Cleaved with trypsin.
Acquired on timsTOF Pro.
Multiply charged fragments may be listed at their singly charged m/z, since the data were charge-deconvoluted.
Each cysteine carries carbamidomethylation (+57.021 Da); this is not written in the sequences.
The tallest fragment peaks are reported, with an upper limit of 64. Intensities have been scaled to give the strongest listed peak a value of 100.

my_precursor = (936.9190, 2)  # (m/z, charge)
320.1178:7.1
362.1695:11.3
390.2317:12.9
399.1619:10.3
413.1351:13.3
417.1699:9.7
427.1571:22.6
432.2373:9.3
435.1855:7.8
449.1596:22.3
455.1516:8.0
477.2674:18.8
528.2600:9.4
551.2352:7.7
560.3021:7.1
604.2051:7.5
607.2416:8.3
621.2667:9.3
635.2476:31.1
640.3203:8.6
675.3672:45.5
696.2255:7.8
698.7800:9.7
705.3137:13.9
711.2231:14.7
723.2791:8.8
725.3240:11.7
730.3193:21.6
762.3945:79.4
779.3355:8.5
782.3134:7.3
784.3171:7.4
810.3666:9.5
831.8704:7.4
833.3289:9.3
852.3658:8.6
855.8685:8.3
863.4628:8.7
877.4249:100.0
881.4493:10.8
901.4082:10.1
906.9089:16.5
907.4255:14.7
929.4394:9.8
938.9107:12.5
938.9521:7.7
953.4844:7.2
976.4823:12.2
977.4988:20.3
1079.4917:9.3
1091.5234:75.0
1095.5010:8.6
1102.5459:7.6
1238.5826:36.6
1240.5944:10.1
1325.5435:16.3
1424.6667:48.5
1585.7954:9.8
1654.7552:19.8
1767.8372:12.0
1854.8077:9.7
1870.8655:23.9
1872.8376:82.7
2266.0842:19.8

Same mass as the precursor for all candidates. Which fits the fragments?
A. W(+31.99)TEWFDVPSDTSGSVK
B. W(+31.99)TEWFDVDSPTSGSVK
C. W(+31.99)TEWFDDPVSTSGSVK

(B)

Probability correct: 90%
Assigned peaks: 320.1178 b2, 362.1695 int(FDV), 390.2317 y4, 449.1596 b3, 477.2674 y5, 560.3021 y6-H2O, 635.2476 b4, 675.3672 y7, 762.3945 y8, 782.3134 b5, 877.4249 y9, 976.4823 y10, 1091.5234 y11, 1238.5826 y12, 1424.6667 y13, 1654.7552 y15